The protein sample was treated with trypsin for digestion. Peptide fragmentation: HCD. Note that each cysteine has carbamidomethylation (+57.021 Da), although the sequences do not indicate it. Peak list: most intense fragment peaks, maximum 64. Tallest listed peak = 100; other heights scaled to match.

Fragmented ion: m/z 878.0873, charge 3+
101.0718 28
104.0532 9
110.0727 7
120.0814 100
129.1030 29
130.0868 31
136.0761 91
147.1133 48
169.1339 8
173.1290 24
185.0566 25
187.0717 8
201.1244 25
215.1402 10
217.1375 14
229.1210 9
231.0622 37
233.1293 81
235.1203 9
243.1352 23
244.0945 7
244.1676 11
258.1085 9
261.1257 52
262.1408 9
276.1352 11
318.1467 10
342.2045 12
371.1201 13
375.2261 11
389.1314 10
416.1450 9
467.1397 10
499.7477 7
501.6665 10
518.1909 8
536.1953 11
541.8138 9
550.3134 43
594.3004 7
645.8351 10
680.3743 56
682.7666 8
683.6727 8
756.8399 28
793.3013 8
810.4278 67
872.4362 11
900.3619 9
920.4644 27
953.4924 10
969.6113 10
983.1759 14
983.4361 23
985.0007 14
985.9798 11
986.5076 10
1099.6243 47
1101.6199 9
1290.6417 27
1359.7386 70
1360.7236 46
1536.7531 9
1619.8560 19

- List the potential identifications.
  N(deam)DTGFQEGYPYPYPHTLYLLDK
Conf.: 99%

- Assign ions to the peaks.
  147.1133 (y1 +K) | 262.1408 (y2 +D) | 375.2261 (y3 +L) | 1099.6243 (y9) | 550.3134 (y9^2+) | 1359.7386 (y11 +PY) | 680.3743 (y11^2+) | 1619.8560 (y13 +PY) | 810.4278 (y13^2+) | 920.4644 (y15^2+ +GY) | 985.0007 (y16^2+ +E) | 231.0622 (b2 +N(deam)D) | 389.1314 (b4 +TG) | 536.1953 (b5 +F) | 793.3013 (b7 +QE) | 129.1030 (y1-H2O) | 130.0868 (y1-NH3) | 371.1201 (b4-H2O) | 518.1909 (b5-H2O) | 187.0717 (internal EG) | 201.1244 (internal LD-CO) | 215.1402 (internal TL) | 229.1210 (internal LD) | 233.1293 (internal YP-CO) | 235.1203 (internal PH) | 258.1085 (internal QE) | 261.1257 (internal YP) | 276.1352 (internal FQ) | 318.1467 (internal GYP) | 342.2045 (internal LLD) | 101.0718 (Q immonium) | 110.0727 (H immonium) | 120.0814 (F immonium) | 136.0761 (Y immonium)

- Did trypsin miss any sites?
  Zero missed sites.

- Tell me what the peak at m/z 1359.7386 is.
  m/z 1359.7386: y11, the last 11 residues (PYPHTLYLLDK), charge 1+.

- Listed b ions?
  b2, b4, b5 and b7.